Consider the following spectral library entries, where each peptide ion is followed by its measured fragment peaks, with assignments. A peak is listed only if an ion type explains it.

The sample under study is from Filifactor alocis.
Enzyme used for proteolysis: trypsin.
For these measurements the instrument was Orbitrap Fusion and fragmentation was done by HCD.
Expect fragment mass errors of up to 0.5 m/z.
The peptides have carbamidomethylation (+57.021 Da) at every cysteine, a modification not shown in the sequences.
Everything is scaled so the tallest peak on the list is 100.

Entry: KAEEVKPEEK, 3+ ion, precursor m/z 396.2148
{147.1, 20} [y1],
{258.1, 41} [y2-H2O],
{276.0, 49} [y2],
{312.1, 13} [b3-NH3],
{329.1, 16} [b3],
{356.2, 32} [y6-H2O²⁺],
{502.2, 100} [y4],
{503.2, 21} [y4+i],
{630.2, 18} [y5]
Assignment confidence: very high